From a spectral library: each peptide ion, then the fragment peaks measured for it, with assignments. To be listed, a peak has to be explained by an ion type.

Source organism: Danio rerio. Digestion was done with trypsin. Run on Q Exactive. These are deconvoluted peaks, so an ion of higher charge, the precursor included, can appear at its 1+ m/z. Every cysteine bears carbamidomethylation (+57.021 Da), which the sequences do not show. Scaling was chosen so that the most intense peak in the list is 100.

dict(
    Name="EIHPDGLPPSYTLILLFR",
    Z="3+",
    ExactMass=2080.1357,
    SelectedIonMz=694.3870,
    mz_array=np.array([110.071, 120.081, 136.076, 158.092, 175.119, 185.092, 195.112, 199.180, 215.139, 227.175, 264.134, 270.108, 282.144, 305.160, 322.187, 340.258, 362.181, 380.192, 383.192, 418.246, 435.271, 546.257, 548.355, 631.281, 649.292, 661.439, 734.381, 744.364, 762.376, 774.522, 859.427, 875.571, 1025.502, 1038.633, 1043.514, 1107.649, 1125.665, 1188.566, 1204.707, 1222.716, 1279.625, 1289.613, 1301.760, 1307.623, 1319.771, 1402.699]),
    intensity_array=np.array([13, 5, 42, 3, 18, 3, 2, 7, 5, 8, 9, 5, 7, 9, 19, 2, 9, 22, 3, 3, 31, 2, 54, 6, 13, 74, 19, 15, 100, 38, 16, 33, 18, 12, 14, 5, 16, 4, 10, 28, 3, 30, 13, 14, 33, 7]),
    assignment=["H immonium", "F immonium", "Y immonium", "y1-NH3", "y1", "internal-PS", "internal-PP", "internal-LI-CO", "a2", "internal-LI", "internal-PPS-H2O", "internal-PDG", "internal-PPS", "y2-NH3", "y2", "internal-LIL", "b3-H2O", "b3", "internal-PDGL", "y3-NH3", "y3", "internal-PPSYT", "y4", "b6-H2O", "b6", "y5", "a7", "b7-H2O", "b7", "y6", "b8", "y7", "b10-H2O", "y8", "b10", "y9-H2O", "y9", "b11-H2O", "y10-H2O", "y10", "a12", "b12-H2O", "y11-H2O", "b12", "y11", "b13-H2O"]
)
Chance of being right: 99%

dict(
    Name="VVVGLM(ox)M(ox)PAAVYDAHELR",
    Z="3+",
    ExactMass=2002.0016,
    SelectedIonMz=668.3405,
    mz_array=np.array([104.053, 110.071, 136.076, 143.118, 169.097, 171.113, 171.149, 175.119, 199.144, 240.134, 242.150, 261.127, 270.180, 288.203, 295.078, 318.148, 339.205, 355.234, 369.249, 465.181, 554.304, 625.341, 740.366, 903.431, 1002.501, 1073.534, 1144.568, 1241.626, 1324.654, 1535.693, 1705.796, 1740.877, 1804.869]),
    intensity_array=np.array([5, 8, 21, 6, 5, 5, 72, 10, 59, 8, 8, 5, 7, 12, 10, 16, 4, 4, 4, 5, 11, 36, 20, 56, 30, 23, 9, 100, 11, 17, 6, 4, 4]),
    assignment=["M immonium", "H immonium", "Y immonium", "internal-GL-CO", "internal-PA", "internal-GL", "a2", "y1", "b2", "internal-PAA", "internal-AAV", "internal-LM(ox)", "internal-VGL", "y2", "internal-M(ox)M(ox)", "internal-GLM(ox)", "internal-PAAV", "b4", "internal-VVGL", "internal-GLM(ox)M(ox)", "y4", "y5", "y6", "y7", "y8", "y9", "y10", "y11", "y12-CH4SO", "y13", "y15", "y16-CH4SO", "y16"]
)
Chance of being right: 99%

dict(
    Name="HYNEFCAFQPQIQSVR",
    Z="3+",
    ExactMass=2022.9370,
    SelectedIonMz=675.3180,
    mz_array=np.array([101.071, 110.072, 120.081, 133.043, 136.076, 175.119, 191.118, 198.124, 216.097, 219.113, 226.118, 242.151, 244.093, 273.136, 276.134, 301.129, 339.203, 361.219, 397.160, 415.173, 489.277, 544.215, 602.360, 691.282, 713.397, 730.420, 810.445, 827.472, 851.313, 894.351, 905.329, 922.349, 937.521, 938.505, 955.529, 1041.425, 1069.419, 1102.598, 1197.479]),
    intensity_array=np.array([7, 5, 55, 6, 6, 6, 4, 1, 2, 2, 7, 1, 1, 2, 5, 5, 1, 3, 2, 2, 6, 11, 9, 11, 2, 6, 7, 100, 11, 4, 2, 27, 5, 6, 9, 3, 7, 2, 2]),
    assignment=["Q immonium", "H immonium", "F immonium", "C(cam) immonium", "Y immonium", "y1", "internal-AF-CO", "internal-QP-CO", "internal-QS", "internal-AF", "internal-QP", "internal-QI", "internal-NE", "a2", "internal-FQ", "b2", "internal-PQI", "y3", "b3-H2O", "b3", "y4", "b4", "y5", "b5", "y6-NH3", "y6", "y7-NH3", "y7", "b6", "a7", "b7-NH3", "b7", "y8-H2O", "y8-NH3", "y8", "a8", "b8", "y9", "b9"]
)
Chance of being right: 99%